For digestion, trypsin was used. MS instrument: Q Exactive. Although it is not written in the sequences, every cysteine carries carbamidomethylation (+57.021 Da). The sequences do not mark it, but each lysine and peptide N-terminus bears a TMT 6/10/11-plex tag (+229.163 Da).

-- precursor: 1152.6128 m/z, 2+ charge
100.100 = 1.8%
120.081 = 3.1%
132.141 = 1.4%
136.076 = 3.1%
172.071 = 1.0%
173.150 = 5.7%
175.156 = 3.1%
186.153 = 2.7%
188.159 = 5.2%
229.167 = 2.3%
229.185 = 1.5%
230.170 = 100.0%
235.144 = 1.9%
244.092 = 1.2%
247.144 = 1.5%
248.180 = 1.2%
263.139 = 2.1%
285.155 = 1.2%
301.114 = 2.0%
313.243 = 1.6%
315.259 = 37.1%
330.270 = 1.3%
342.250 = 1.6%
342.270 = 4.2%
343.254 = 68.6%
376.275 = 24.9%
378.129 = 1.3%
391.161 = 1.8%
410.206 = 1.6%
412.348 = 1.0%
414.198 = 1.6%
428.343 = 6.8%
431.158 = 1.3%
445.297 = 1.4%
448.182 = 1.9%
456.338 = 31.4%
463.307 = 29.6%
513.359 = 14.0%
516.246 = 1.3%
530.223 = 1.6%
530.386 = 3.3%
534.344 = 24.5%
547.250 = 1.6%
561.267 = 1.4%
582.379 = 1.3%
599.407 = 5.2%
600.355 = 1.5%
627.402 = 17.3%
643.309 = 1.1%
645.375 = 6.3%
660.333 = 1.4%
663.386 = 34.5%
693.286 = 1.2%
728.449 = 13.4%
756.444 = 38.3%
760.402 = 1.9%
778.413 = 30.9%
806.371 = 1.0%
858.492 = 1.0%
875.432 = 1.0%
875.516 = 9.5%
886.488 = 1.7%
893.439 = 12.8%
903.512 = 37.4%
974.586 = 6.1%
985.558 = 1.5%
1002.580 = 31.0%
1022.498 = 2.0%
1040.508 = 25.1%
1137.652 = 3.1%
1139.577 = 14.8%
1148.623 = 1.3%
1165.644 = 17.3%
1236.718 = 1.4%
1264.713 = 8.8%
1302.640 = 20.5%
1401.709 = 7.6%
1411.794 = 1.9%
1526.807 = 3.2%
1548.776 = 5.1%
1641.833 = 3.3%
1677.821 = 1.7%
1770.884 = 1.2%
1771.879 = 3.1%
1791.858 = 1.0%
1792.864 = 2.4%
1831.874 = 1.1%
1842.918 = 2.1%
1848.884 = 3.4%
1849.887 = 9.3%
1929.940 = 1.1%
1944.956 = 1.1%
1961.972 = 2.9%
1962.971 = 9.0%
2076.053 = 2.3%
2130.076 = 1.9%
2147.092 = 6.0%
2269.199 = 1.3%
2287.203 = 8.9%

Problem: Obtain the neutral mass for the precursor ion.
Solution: 2303.211 Da [(m/z − 1.00728) × 2].

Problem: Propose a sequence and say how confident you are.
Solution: IIGNEFVYVFDDEASK
Confidence: 99%

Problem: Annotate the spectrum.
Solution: 230.17 (tag ion), 343.25 (b1), 756.44 (b5), 903.51 (b6), 315.26 (a1), 663.39 (y4), 456.34 (b2), 1002.58 (b7), 778.41 (y5), 463.31 (y2), 1040.51 (y7), 376.28 (y1), 534.34 (y3), 1302.64 (y9), 627.40 (b4), 1165.64 (b8), 1139.58 (y8), 513.36 (b3), 728.45 (a5), 893.44 (y6), 875.52 (a6), 1264.71 (b9), 1401.71 (y10), 428.34 (a2), 645.38 (y4-H2O), 974.59 (a7), 599.41 (a4), 1548.78 (y11), 1848.88 (y14), 1641.83 (b12), 1526.81 (b11), 120.08 (immonium F), 136.08 (immonium Y), 1137.65 (a8), 1961.97 (y15), 263.14 (int(VY)), 301.11 (int(GNE)), 1022.50 (y7-H2O), 760.40 (y5-H2O), 235.14 (int(VY-CO)), 448.18 (int(GNEF)), 391.16 (int(NEF)), 886.49 (b6-NH3), 1677.82 (y12), 414.20 (int(IGNE)), 410.21 (int(FVY)), 247.14 (int(FV)), 985.56 (b7-NH3), 445.30 (y2-H2O), 1236.72 (a9), 1148.62 (b8-NH3), 378.13 (int(FDD)), 285.16 (int(IGN)), 1770.88 (b13), 244.09 (int(NE)), 1944.96 (y15-NH3), 643.31 (y9-NH3++), 1791.86 (y13), 875.43 (y6-H2O), 172.07 (int(GN))

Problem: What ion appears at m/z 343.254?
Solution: The peak at m/z 343.254 is b1: the first residue (I), charge 1+.

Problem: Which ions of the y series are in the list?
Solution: y1, y2, y3, y4, y5, y6, y7, y8, y9, y10, y11, y12, y13, y14 and y15.

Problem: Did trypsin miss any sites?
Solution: Missed sites: 0.

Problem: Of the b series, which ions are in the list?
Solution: b1, b2, b3, b4, b5, b6, b7, b8, b9, b11, b12 and b13.